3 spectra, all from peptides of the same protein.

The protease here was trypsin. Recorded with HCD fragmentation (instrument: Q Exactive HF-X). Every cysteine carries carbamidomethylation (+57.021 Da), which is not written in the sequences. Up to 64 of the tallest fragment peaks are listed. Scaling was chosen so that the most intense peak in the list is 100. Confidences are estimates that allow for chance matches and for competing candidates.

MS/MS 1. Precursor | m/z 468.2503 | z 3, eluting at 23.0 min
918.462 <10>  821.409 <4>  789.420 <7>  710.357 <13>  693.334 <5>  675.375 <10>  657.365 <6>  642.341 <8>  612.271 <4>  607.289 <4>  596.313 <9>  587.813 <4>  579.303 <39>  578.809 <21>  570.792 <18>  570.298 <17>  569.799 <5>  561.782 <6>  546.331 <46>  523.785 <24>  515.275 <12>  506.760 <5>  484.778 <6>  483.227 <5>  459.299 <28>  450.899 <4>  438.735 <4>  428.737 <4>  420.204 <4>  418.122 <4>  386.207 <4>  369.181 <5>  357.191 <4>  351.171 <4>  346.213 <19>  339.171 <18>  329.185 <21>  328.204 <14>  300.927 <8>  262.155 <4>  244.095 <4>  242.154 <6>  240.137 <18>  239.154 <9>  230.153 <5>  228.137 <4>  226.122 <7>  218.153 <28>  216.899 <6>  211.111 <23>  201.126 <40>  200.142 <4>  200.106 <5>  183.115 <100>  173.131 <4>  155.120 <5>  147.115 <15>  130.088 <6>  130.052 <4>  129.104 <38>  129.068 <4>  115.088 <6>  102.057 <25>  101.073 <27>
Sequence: EVQKENESLQAK
Posterior probability: 99%
Also possible: -
Fragment annotation:
147.115	y1 +K
218.153	y2 +A
346.213	y3 +Q
459.299	y4 +L
230.153	y4^2
546.331	y5 +S
675.375	y6 +E
789.420	y7 +N
918.462	y8 +E
523.785	y9^2 +K
587.813	y10^2 +Q
129.104	y1-H2O
130.088	y1-NH3
200.142	y2-H2O
328.204	y3-H2O
657.365	y6-H2O
386.207	y7-H2O^2
515.275	y9-NH3^2
578.809	y10-H2O^2
579.303	y10-NH3^2
211.111	b2-H2O
339.171	b3-H2O
596.313	b5-H2O
710.357	b6-H2O
420.204	b7-H2O^2
102.057	a1
201.126	a2
329.185	a3
200.106	int(QA)
228.137	int(VQ)
242.154	int(LQ)
244.095	int(EN)
101.073	Q immonium

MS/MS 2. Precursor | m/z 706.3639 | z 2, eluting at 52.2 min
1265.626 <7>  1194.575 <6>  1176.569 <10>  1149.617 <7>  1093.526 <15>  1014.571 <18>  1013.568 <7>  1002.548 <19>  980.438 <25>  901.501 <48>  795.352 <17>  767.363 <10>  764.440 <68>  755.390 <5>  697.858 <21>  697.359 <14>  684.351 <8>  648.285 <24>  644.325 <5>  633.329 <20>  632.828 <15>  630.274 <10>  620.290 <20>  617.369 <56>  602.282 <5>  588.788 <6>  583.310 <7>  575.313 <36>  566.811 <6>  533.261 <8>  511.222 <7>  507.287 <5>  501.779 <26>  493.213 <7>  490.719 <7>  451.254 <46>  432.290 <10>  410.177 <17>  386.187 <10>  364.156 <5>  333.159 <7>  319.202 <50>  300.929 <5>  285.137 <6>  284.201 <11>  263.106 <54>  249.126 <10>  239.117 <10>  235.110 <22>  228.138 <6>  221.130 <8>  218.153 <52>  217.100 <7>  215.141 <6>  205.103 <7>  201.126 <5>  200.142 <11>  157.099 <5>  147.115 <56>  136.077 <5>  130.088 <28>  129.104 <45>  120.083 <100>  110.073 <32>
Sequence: FDFTHFGQITAK
Posterior probability: 99%
Also possible: -
Fragment annotation:
147.115	y1 +K
218.153	y2 +A
319.202	y3 +T
432.290	y4 +I
617.369	y6 +GQ
764.440	y7 +F
901.501	y8 +H
451.254	y8^2
1002.548	y9 +T
501.779	y9^2
1149.617	y10 +F
575.313	y10^2
632.828	y11^2 +D
263.106	b2 +FD
410.177	b3 +F
511.222	b4 +T
648.285	b5 +H
795.352	b6 +F
980.438	b8 +GQ
490.719	b8^2
1093.526	b9 +I
1194.575	b10 +T
129.104	y1-H2O
130.088	y1-NH3
200.142	y2-H2O
201.126	y2-NH3
493.213	b4-H2O
630.274	b5-H2O
1176.569	b10-H2O
588.788	b10-H2O^2
235.110	a2
620.290	a5
767.363	a6
697.359	p-H2O^2
215.141	int(IT)
221.130	int(FT-CO)
239.117	int(TH)
249.126	int(FT)
285.137	int(HF)
333.159	int(FGQ)
364.156	int(DFT)
386.187	int(FTH)
533.261	int(FTHF)
110.073	H immonium
120.083	F immonium
633.329	y11^2 iso1
697.858	p-H2O^2 iso1

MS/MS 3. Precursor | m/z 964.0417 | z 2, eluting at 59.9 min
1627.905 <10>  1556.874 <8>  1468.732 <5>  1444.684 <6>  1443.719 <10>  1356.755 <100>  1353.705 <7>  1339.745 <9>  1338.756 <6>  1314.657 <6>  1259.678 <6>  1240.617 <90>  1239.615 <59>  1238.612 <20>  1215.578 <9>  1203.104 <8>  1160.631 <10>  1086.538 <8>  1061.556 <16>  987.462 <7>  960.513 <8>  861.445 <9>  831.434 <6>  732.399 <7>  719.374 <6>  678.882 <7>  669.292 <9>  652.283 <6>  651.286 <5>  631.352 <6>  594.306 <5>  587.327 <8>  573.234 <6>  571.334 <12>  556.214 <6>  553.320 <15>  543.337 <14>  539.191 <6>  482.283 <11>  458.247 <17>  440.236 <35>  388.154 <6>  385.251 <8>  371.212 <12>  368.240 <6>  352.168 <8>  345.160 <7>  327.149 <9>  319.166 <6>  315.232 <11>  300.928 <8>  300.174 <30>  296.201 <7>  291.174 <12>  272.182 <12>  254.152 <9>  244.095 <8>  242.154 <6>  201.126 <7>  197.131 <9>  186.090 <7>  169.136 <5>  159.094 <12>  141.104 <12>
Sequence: IWASLPVVTVETGINEAK
Posterior probability: 99%
Also possible: -
Fragment annotation:
631.352	y6
732.399	y7 +T
861.445	y8 +E
960.513	y9 +V
1061.556	y10 +T
1160.631	y11 +V
1356.755	y13 +PV
678.882	y13^2
1556.874	y15 +SL
1627.905	y16 +A
300.174	b2 +IW
371.212	b3 +A
458.247	b4 +S
571.334	b5 +L
201.126	y2-NH3
1338.756	y13-H2O
440.236	b4-H2O
553.320	b5-H2O
272.182	a2
543.337	a5
296.201	int(PVV)
327.149	int(WAS-H2O)
345.160	int(WAS)
159.094	W immonium

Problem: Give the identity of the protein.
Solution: Alanine--tRNA ligase (alaS, A0AAW9K365, Carnobacterium maltaromaticum).

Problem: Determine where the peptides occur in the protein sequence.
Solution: FDFTHFGQITAK (600-611), IWASLPVVTVETGINEAK (624-641), EVQKENESLQAK (746-757).

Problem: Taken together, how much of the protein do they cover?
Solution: 5% (42 of 881 residues).